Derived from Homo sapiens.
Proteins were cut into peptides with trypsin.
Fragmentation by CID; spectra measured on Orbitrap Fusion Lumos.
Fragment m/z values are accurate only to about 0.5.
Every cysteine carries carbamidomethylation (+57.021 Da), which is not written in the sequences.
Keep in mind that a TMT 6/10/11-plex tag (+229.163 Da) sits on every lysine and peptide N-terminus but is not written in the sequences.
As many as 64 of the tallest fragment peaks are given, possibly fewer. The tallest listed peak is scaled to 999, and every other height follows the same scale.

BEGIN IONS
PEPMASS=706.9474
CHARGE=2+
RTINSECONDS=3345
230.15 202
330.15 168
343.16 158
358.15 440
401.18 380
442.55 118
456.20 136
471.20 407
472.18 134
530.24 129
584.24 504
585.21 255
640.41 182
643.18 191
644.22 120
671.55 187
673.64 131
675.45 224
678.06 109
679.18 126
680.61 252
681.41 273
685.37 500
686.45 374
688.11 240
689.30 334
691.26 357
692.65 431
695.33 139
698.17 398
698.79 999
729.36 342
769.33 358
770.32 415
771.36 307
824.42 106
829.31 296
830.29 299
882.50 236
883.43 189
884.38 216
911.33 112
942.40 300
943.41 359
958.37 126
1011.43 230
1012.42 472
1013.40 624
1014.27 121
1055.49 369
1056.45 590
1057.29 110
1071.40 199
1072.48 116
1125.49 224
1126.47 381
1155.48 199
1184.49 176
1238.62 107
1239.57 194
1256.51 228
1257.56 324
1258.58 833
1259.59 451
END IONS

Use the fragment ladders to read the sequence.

The precursor's neutral mass is 1411.880 Da, given m/z 706.9474 and charge 2+.

Take water plus a proton (19.018) as the start and read the y series from the C-terminus:
y(n) 401.18: +382.16 = an unassigned stretch
y(n) 530.24: +129.06 = E
y(n) 643.18: +112.94 = L/I
y(n) 829.31: +186.13 = W
y(n) 942.40: +113.09 = L/I
y(n) 1055.49: +113.09 = L/I
The last y ion falls 357.40 short of MH+, which corresponds to Q with the terminal +229.16

b series, read from the N-terminus, starting from a proton (1.007):
b1 358.15: +357.14 = Q with the terminal +229.16
b2 471.20: +113.05 = L/I
b3 584.24: +113.04 = L/I
b4 770.32: +186.08 = W
b5 883.43: +113.11 = L/I
b6 1012.42: +128.99 = E
b7 1125.49: +113.07 = L/I
b8 1238.62: +113.13 = L/I
Subtract the last b ion from the whole peptide (MH+, less water): 156.26 = R

Record: peptide QLLWLELLR, matched; mass 1411.875 Da, calculated. Telling L from I takes more than these masses.

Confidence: 0.99
Fragment ions: 330.15 is a1, 358.15 is b1, 401.18 is y3, 471.20 is b2, 472.18 is b2 13C, 530.24 is y4, 584.24 is b3, 585.21 is b3 13C, 643.18 is y5, 698.17 is prec-H2O^2, 698.79 is prec-NH3^2, 770.32 is b4, 829.31 is y6, 883.43 is b5, 942.40 is y7, 1012.42 is b6, 1055.49 is y8, 1125.49 is b7, 1238.62 is b8